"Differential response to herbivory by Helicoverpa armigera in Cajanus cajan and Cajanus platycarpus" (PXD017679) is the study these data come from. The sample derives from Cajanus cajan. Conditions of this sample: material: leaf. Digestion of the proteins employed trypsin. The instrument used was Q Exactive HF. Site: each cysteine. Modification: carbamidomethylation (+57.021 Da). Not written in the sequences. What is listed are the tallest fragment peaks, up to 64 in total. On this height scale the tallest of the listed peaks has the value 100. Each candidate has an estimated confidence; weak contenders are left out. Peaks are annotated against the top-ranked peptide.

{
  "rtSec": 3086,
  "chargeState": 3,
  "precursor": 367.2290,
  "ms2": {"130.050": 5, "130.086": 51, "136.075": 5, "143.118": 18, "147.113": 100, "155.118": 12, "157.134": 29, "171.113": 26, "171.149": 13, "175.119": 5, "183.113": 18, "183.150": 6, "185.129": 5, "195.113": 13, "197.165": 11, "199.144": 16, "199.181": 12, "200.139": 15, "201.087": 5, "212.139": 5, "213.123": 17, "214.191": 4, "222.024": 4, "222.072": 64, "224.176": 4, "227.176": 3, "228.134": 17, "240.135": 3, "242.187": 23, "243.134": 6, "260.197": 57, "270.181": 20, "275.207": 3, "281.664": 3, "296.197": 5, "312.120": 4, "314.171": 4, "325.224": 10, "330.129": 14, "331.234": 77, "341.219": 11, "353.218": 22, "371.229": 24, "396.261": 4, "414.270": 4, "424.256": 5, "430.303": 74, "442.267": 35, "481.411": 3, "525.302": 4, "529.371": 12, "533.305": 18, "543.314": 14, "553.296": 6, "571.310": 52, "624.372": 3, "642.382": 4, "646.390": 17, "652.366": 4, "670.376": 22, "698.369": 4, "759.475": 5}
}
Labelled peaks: y1 147.113, y3 331.234, y4 430.303, y2 260.197, b5 571.310, y1-NH3 130.086, b4 442.267, AL-CO internal 157.134, VA internal 171.113, b3 371.229, b2 242.187, b3-H2O 353.218, b6 670.376, VVA internal 270.181, VA-CO internal 143.118, b4-NH3 2+ 213.123, VV internal 199.144, EAE internal 330.129, a5 543.314, VV-CO internal 171.149, y5 529.371, b5-H2O 553.296, LE internal 243.134, EA internal 201.087, b4-H2O 424.256, AL internal 185.129, a6 642.382, LEA internal 314.171, b2-H2O 224.176, EAE-H2O internal 312.120, a2 214.191, b6-H2O 652.366, a4 414.270
Top hit: KLEAEVVALK
Conf.: 99%
PTMs: none; Elemental formula: C50H90N12O15; Theoretical neutral mass: 1098.6649 Da; Backbone bonds with an ion: 8 of 9; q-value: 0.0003; Source protein: Rhodanese domain-containing protein (KK1_003001, A0A151SPJ4)